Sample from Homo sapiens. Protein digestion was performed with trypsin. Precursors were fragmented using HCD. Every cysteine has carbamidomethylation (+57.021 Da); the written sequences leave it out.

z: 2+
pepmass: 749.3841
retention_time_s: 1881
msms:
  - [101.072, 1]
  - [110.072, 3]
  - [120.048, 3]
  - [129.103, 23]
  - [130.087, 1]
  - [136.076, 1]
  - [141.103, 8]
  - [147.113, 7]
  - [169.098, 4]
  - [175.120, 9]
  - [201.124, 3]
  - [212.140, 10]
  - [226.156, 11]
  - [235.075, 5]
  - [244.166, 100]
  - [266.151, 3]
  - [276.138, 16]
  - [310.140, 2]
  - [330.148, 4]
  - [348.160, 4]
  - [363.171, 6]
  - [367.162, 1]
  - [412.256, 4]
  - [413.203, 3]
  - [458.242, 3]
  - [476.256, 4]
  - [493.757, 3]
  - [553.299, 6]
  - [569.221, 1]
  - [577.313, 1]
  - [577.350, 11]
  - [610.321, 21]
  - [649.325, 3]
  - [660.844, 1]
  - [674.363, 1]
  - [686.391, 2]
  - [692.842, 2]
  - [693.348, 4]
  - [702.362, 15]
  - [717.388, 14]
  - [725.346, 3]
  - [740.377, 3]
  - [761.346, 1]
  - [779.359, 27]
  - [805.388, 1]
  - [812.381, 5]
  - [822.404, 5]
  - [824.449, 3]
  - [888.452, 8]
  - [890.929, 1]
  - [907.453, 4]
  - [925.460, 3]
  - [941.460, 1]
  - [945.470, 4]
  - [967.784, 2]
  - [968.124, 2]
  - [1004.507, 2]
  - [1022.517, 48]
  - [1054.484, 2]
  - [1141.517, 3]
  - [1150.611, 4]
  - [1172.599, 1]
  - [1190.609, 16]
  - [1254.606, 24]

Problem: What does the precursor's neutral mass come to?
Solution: Mass (neutral) 1496.754 Da, computed as (m/z − 1.00728) × 2.

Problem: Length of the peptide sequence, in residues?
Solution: Residues: 14.

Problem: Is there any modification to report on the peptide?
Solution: Yes: oxidation on M3.

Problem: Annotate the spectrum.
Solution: y(1) +K 147.113 | y(2) +P 244.166 | y(5) +PPD 553.299 | y(6) +G 610.321 | y(7) +D 725.346 | y(8) +S 812.381 | y(9) +L 925.460 | y(10) +P 1022.517 | y(11) +K 1150.611 | y(12)(2+) +M[+15.9949] 649.325 | y(13)(2+) +S 692.842 | b(2) +LS 201.124 | b(3) +M[+15.9949] 348.160 | b(4) +K 476.256 | b(6) +PL 686.391 | b(8) +SD 888.452 | b(9) +G 945.470 | b(12) +PPD 1254.606 | y(1)-18 129.103 | y(1)-17 130.087 | y(2)-18 226.156 | y(9)-18 907.453 | y(10)-18 1004.507 | y(13)-64(2+) 660.844 | b(3)-18 330.148 | b(4)-64 412.256 | b(4)-18 458.242 | b(8)-64 824.449 | b(12)-64 1190.609 | p-64(2+) 717.388 | p-18(2+) 740.377 | internal-SM[+15.9949] 235.075 | internal-M[+15.9949]K 276.138 | internal-PPD 310.140 | internal-SM[+15.9949]K 363.171 | internal-DGPP 367.162 | internal-PLSD 413.203 | y(13)(2+) 13C 693.348

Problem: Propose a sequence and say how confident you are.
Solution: LSM[+15.9949]KPLSDGPPDPK, firm, 99%